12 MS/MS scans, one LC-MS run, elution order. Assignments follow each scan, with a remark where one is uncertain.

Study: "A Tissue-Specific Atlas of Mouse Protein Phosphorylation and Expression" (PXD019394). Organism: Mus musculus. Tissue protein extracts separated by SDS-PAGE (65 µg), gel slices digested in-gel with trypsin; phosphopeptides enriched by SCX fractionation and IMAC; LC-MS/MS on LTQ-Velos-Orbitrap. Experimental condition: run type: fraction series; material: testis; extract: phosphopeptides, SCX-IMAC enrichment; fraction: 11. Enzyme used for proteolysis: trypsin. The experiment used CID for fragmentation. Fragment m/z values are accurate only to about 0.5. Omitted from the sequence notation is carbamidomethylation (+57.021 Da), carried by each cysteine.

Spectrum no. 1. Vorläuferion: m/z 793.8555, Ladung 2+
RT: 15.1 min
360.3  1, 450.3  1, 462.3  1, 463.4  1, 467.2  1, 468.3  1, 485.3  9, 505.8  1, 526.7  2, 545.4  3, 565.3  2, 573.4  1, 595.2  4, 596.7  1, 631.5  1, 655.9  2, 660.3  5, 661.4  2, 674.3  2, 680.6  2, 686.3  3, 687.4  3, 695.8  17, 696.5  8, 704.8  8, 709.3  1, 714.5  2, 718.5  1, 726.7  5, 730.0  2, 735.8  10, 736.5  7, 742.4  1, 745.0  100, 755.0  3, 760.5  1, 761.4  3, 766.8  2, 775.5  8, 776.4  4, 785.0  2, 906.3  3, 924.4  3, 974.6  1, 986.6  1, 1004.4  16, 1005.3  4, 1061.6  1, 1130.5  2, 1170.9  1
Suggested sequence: VKS[+79.9663]STPPRQS[+79.9663]PSR - moderate / VKSST[+79.9663]PPRQS[+79.9663]PSR - very weak / VKS[+79.9663]STPPRQSPS[+79.9663]R - very weak / VKSS[+79.9663]TPPRQS[+79.9663]PSR - very weak
Same sequence; the site is what is uncertain.
Protein: Serine/arginine repetitive matrix protein 2 (Srrm2, Q8BTI8) | Organism: Mus musculus
Assignments for the first candidate: 745.0 is precursor-H3PO4(2+), 695.8 is y12-H3PO4(2+), 1004.4 is y8, 735.8 is y12-H2O(2+), 485.3 is b5-H3PO4, 1005.3 is y8 13C, 526.7 is y4

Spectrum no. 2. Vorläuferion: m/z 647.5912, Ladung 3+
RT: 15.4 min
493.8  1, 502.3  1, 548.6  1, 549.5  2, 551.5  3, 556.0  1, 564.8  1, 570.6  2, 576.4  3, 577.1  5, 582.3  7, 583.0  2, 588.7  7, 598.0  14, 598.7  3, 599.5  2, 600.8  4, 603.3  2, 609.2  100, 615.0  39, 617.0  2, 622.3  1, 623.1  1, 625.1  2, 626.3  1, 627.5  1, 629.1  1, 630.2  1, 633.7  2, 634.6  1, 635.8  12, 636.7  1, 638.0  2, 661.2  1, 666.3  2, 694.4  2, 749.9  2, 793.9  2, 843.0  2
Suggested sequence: QKS[+79.9663]VSDDDS[+79.9663]EETQKGK - very weak / QKSVS[+79.9663]DDDS[+79.9663]EETQKGK - very weak / QKS[+79.9663]VSDDDSEET[+79.9663]QKGK - very weak / QKSVS[+79.9663]DDDSEET[+79.9663]QKGK - very weak
Same sequence; the site is what is uncertain.
Protein: Synaptonemal complex protein 2 (Sycp2, Q9CUU3) | Organism: Mus musculus
Assignments for the first candidate: 609.2 is y10(2+), 615.0 is precursor-H3PO4(3+), 577.1 is b10-H3PO4(2+), 551.5 is y9(2+), 793.9 is y14-H3PO4(2+)

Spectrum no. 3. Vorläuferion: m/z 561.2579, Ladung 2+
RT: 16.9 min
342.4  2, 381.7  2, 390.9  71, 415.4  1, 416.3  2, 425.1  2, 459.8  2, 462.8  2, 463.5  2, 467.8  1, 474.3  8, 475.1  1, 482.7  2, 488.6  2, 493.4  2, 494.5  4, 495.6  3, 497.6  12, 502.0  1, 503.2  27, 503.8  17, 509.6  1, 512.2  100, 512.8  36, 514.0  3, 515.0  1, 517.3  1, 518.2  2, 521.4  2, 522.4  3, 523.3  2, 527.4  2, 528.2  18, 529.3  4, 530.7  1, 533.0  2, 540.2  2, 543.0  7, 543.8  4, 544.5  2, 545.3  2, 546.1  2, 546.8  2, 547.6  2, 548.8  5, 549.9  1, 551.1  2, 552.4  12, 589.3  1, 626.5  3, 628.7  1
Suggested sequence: unknown

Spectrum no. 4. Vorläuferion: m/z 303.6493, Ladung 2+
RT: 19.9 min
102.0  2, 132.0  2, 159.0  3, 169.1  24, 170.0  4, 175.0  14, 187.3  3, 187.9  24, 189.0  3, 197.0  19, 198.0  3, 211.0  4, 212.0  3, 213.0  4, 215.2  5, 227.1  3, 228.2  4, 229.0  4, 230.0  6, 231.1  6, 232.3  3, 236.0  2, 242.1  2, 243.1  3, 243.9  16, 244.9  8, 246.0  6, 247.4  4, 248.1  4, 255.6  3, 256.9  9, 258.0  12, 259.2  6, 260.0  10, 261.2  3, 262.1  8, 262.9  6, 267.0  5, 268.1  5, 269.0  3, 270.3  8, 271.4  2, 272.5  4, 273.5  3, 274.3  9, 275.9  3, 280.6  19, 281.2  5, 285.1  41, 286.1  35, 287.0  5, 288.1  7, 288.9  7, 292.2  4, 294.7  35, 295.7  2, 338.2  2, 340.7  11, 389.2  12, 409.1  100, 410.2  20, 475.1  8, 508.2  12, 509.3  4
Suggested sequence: no peptide assigned

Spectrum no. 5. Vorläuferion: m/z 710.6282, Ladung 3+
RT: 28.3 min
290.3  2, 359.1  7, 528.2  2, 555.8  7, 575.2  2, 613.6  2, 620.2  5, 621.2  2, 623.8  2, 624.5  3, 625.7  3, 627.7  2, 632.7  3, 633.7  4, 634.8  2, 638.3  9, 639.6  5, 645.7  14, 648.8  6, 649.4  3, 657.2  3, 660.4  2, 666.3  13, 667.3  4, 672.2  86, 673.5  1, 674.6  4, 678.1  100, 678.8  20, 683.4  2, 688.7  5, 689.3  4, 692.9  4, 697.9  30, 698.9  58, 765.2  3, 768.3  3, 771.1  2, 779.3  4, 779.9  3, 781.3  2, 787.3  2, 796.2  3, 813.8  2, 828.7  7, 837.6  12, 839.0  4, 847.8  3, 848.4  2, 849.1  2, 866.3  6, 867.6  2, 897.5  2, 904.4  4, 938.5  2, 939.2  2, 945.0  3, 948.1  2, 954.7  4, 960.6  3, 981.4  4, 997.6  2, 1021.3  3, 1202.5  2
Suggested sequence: HSLSGSS[+79.9663]PGMKDTPQT[+79.9663]PSR - moderate / HSLS[+79.9663]GSSPGMKDTPQT[+79.9663]PSR - very weak / HSLSGS[+79.9663]SPGMKDTPQT[+79.9663]PSR - very weak
Same sequence; the site is what is uncertain.
Protein: Serine/arginine repetitive matrix protein 2 (Srrm2, Q8BTI8) | Organism: Mus musculus
Assignments for the first candidate: 678.1 is precursor-H3PO4(3+), 697.9 is y12(2+), 837.6 is b16-H3PO4(2+), 638.3 is b7-H3PO4, 359.1 is y3, 866.3 is y7, 648.8 is y12-H3PO4(2+), 981.4 is y8, 904.4 is y17-H3PO4(2+), 768.3 is y7-H3PO4, 632.7 is b12(2+), 1021.3 is b10, 765.2 is y6, 847.8 is y16-H3PO4(2+)

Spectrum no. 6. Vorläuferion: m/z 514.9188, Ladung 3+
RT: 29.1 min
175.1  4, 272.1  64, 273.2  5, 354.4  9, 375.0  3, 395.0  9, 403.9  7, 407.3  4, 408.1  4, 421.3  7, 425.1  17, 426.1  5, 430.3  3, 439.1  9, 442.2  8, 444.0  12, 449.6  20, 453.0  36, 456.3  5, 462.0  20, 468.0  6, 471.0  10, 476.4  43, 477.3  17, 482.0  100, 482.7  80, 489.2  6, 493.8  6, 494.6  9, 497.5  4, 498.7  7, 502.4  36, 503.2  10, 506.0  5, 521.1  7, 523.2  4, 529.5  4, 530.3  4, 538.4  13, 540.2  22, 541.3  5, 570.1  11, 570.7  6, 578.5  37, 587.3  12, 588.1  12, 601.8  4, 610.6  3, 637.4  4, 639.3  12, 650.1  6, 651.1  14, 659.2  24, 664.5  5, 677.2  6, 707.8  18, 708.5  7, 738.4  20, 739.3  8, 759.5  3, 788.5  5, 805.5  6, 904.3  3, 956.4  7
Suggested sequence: KLNS[+79.9663]PGKVVTS[+79.9663]PR - very strong
PTMs: phosphorylation on S4 and phosphorylation on S11 | Protein: ATPase family AAA domain-containing protein 5 (Atad5, Q4QY64) | Organism: Mus musculus | Order not shown by the fragments: N3-G6
Assignments: 482.0 is precursor-H3PO4(3+), 272.1 is y2, 453.0 is b8(2+), 502.4 is b9(2+), 659.2 is b6-H2O or y12-H3PO4(2+), 540.2 is y4, 738.4 is y6, 462.0 is y9-H3PO4(2+) or y8(2+), 707.8 is y12(2+), 651.1 is y11(2+), 639.3 is y5, 444.0 is b8-H2O(2+) or b8-NH3(2+), 587.3 is b11-H3PO4(2+), 439.1 is y3, 354.4 is b7-H3PO4(2+), 739.3 is y6 13C, 442.2 is y4-H3PO4, 403.9 is b8-H3PO4(2+), 677.2 is b6, 805.5 is b7, 175.1 is y1, 904.3 is b8

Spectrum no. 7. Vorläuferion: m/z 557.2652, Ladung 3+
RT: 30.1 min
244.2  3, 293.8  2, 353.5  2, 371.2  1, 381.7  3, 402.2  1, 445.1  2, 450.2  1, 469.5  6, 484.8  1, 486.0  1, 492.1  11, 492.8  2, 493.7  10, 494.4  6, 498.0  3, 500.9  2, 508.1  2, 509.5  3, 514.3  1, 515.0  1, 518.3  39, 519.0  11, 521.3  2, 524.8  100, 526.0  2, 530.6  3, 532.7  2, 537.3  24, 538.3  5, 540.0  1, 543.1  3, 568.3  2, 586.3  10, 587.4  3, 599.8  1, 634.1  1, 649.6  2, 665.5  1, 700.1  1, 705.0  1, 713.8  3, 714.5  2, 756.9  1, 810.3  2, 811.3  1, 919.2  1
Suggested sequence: SRPLT[+79.9663]PKGS[+79.9663]PLSNR - moderate / S[+79.9663]RPLTPKGS[+79.9663]PLSNR - very weak
Same sequence; the site is what is uncertain.
Protein: Serine/threonine-protein kinase VRK3 (Vrk3, Q8K3G5) | Organism: Mus musculus
Assignments for the first candidate: 524.8 is precursor-H3PO4(3+), 518.3 is y9(2+), 537.3 is b5-H3PO4, 493.7 is b9-H3PO4(2+), 586.3 is y5, 538.3 is b5-H3PO4 13C, 713.8 is y12(2+), 381.7 is b7-H3PO4(2+), 587.4 is y5 13C, 244.2 is b2, 810.3 is y7, 811.3 is y7 13C

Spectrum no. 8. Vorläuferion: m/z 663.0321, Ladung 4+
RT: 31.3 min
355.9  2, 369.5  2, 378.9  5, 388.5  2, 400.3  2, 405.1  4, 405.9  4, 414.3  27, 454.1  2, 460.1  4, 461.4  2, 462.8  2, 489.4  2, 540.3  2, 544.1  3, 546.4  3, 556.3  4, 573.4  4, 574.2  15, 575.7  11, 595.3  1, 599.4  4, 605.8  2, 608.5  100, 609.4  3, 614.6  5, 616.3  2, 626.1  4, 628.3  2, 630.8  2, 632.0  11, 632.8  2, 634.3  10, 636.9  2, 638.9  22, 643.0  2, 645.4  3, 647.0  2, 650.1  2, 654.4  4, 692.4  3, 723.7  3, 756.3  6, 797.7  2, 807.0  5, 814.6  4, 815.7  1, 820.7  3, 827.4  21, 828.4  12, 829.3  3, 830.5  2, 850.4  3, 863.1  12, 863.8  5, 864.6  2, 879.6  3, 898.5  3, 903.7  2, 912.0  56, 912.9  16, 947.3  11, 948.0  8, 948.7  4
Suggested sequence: TARPNSEAPLS[+79.9663]GS[+79.9663]EDADDSNKLSK - weak / TARPNSEAPLSGSEDADDS[+79.9663]NKLS[+79.9663]K - very weak / TARPNSEAPLS[+79.9663]GSEDADDSNKLS[+79.9663]K - very weak / TARPNSEAPLSGS[+79.9663]EDADDSNKLS[+79.9663]K - very weak
Same sequence; the site is what is uncertain.
Assignments for the first candidate: 608.5 is y16(3+), 912.0 is y16(2+), 414.3 is b8(2+), 638.9 is precursor-H3PO4(4+), 827.4 is b8, 863.1 is y16-H3PO4(2+) or y15(2+), 828.4 is b8 13C, 947.3 is y17(2+), 756.3 is b7, 807.0 is y14(2+), 898.5 is y17-H3PO4(2+)

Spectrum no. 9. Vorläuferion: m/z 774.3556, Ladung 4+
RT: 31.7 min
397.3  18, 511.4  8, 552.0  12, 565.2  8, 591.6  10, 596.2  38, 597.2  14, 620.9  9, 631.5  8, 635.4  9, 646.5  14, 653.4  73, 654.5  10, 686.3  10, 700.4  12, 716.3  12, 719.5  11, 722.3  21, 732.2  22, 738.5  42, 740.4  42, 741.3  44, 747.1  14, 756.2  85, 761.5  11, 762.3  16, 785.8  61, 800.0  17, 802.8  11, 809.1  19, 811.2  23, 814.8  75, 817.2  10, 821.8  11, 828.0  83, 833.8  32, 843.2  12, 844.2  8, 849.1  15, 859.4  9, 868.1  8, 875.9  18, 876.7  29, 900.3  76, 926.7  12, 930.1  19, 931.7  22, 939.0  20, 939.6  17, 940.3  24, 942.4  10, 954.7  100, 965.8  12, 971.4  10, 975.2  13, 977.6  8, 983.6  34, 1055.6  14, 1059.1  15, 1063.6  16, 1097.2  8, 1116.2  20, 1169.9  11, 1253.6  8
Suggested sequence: S[+79.9663]PVGKSPPATGSAYGSSQKEESAASGGAAYSK - weak / SPVGKS[+79.9663]PPATGSAYGSSQKEESAASGGAAYSK - very weak
Same sequence; the site is what is uncertain.
Protein: Thyroid hormone receptor-associated protein 3 (Thrap3, Q569Z6) | Organism: Mus musculus
Assignments for the first candidate: 954.7 is b30(3+), 900.3 is b29(3+), 653.4 is y7, 785.8 is y16(2+) or b24(3+), 738.5 is b22(3+), 740.4 is y8, 596.2 is y6, 983.6 is b31(3+), 833.8 is b26(3+), 397.3 is y3, 939.6 is y19(2+), 1063.6 is b21(2+), 597.2 is y6 13C, 975.2 is y20(2+), 716.3 is b7-NH3, 719.5 is b15(2+), 654.5 is y7 13C, 635.4 is b7-H3PO4 or y7-H2O

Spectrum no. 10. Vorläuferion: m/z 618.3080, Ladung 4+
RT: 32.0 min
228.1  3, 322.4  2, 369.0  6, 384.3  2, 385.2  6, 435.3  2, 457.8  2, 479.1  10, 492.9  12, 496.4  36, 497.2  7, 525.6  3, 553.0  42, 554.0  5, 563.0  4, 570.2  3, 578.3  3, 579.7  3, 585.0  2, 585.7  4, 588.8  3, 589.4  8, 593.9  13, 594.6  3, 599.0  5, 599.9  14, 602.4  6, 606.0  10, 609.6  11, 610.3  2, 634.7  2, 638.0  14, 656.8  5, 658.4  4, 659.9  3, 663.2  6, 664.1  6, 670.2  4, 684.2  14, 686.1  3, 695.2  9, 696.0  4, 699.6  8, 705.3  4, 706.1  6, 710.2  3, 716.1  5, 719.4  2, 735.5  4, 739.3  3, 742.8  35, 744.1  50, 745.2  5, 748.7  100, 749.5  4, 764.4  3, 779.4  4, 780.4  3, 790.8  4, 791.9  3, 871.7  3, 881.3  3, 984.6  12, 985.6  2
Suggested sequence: VQEQGDQKAPDAVPSRPTT[+79.9663]PLR - moderate / VQEQGDQKAPDAVPSRPT[+79.9663]TPLR - very weak / VQEQGDQKAPDAVPS[+79.9663]RPTTPLR - very weak
Same sequence; the site is what is uncertain.
Protein: PAS domain containing repressor 1 (Pasd1, J9JI72) | Organism: Mus musculus
Assignments for the first candidate: 748.7 is y20(3+), 744.1 is y13(2+), 553.0 is y9(2+), 496.4 is y13(3+), 638.0 is y11(2+), 684.2 is b13(2+), 593.9 is precursor-H3PO4(4+), 492.9 is b9(2+), 984.6 is b9, 695.2 is y13-H3PO4(2+) or y12(2+), 699.6 is y19-H2O(3+), 385.2 is y3, 779.4 is y14(2+), 228.1 is b2, 764.4 is y6, 985.6 is b9 13C

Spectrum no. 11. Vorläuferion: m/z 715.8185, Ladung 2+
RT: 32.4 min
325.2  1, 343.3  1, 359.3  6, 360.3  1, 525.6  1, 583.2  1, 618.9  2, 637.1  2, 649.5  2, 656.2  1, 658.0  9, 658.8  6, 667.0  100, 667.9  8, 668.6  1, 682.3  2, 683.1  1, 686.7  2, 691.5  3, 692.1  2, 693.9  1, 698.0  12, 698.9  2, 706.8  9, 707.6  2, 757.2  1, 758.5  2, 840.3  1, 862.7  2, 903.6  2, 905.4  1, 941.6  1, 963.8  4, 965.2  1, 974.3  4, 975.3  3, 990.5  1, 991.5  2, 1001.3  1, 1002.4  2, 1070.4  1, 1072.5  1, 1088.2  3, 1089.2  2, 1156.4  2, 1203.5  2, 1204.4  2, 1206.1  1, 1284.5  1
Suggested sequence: KVDSPFSSGS[+79.9663]PSR - strong
PTMs: phosphorylation on S10 | Protein: 5'-AMP-activated protein kinase subunit gamma-2 (Prkag2, Q91WG5) | Organism: Mus musculus | Order not shown by the fragments: K1-V2, S4-S10, P11-R13
Assignments: 667.0 is precursor-H3PO4(2+), 706.8 is precursor-H2O(2+), 359.3 is y3, 974.3 is b10-H3PO4, 1088.2 is y10, 975.3 is b10-H3PO4 13C, 1203.5 is y11, 1089.2 is y10 13C, 990.5 is y10-H3PO4, 360.3 is y3 13C

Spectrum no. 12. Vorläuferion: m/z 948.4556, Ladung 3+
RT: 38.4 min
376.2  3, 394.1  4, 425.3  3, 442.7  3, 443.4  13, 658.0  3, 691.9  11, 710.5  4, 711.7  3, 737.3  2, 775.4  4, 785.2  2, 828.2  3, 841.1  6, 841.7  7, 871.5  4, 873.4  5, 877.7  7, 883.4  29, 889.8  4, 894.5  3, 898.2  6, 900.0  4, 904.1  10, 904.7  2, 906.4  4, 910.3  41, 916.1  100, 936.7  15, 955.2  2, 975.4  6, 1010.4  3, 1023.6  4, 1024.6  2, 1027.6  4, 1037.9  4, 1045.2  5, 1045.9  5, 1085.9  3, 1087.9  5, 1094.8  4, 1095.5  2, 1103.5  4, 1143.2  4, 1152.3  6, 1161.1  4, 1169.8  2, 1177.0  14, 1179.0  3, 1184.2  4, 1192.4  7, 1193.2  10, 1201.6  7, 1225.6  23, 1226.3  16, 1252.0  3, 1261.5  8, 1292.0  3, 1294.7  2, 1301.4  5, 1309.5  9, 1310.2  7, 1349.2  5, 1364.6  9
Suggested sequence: KPPAPPS[+79.9663]PVQSQSPSTNWS[+79.9663]PAVPAKK - weak / KPPAPPS[+79.9663]PVQSQS[+79.9663]PSTNWSPAVPAKK - very weak / KPPAPPSPVQS[+79.9663]QSPSTNWS[+79.9663]PAVPAKK - very weak
Same sequence; the site is what is uncertain.
Protein: Serine/arginine repetitive matrix protein 1 (Srrm1, Q52KI8) | Organism: Mus musculus
Assignments for the first candidate: 916.1 is precursor-H3PO4(3+), 1225.6 is y22(2+), 1177.0 is y21(2+), 443.4 is y4, 1309.5 is y24(2+) or y25-H3PO4(2+), 1364.6 is b13-NH3 or y13-H3PO4, 1261.5 is y23(2+) or y11-NH3, 1152.3 is b22-H3PO4(2+), 1045.2 is y19(2+), 394.1 is b4, 710.5 is y7, 775.4 is y14(2+), 425.3 is y4-H2O, 376.2 is b4-H2O, 737.3 is b7-H2O, 1294.7 is b12